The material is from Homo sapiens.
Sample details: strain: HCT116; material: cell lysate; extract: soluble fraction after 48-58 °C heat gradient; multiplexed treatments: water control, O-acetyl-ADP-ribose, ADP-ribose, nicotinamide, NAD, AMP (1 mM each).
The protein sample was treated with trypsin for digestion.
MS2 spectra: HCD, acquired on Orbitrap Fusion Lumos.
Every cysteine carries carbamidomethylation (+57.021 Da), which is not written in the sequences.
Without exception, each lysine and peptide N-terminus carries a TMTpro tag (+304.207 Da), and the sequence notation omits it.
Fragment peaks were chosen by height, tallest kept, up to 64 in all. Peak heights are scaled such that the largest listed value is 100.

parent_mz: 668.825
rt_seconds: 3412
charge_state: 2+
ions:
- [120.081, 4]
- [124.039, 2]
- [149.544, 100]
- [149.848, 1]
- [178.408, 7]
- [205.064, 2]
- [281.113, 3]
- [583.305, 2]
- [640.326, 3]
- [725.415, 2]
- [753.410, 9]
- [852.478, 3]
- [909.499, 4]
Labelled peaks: y2 281.113; b2 583.305; b3 640.326; b4 753.410; b5 852.478; b6 909.499; a4 725.415; immonium F 120.081
Peptide candidates:
- YDGLVGM[Oxidation]FD (prob. 0.99)
Formula: C54[13C]7H90N10[15N]2O19S
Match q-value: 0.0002
Observed mass: 1335.635 Da
Termini: one end was not made by the enzyme